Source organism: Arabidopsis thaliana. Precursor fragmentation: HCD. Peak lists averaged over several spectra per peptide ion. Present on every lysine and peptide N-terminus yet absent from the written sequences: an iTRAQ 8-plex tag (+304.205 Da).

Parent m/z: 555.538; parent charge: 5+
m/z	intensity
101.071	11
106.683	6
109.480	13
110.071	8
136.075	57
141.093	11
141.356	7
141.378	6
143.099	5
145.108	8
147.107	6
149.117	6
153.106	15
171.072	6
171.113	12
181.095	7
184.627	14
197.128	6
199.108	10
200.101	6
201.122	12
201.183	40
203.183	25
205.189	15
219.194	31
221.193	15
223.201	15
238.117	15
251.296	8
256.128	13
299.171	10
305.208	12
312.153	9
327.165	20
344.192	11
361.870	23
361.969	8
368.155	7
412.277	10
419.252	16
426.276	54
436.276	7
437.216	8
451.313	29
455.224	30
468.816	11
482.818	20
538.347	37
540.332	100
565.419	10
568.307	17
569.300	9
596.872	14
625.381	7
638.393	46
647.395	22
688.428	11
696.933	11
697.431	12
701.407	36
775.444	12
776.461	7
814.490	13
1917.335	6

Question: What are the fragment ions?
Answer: 451.313 y1 +K | 538.347 y2 +S | 701.407 y3 +Y | 814.490 y4 +I | 419.252 b1 +N | 426.276 b2++ +K | 482.818 b3++ +I | 540.332 b4++ +D | 596.872 b5++ +I | 647.395 b6++ +T | 696.933 b7++ +V | 638.393 b6-H2O++ | 171.113 int(PT-CO) | 181.095 int(PT-H2O) | 197.128 int(VP) | 199.108 int(PT) | 200.101 int(AQ) | 201.122 int(TV) | 238.117 int(PTG-H2O) | 256.128 int(PTG) | 327.165 int(PTGA) | 455.224 int(PTGAQ) | 568.307 int(PTGAQI) | 101.071 imm(Q) | 136.075 imm(Y) | 305.208 intact tag | 697.431 b7++ isotope

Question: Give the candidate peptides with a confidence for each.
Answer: NKIDITVPTGAQIIYSK
Chance of being right: 99%

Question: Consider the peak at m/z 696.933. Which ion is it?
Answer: You are looking at b7++ at m/z 696.933, which corresponds to the first 7 residues (NKIDITV), charge 2+.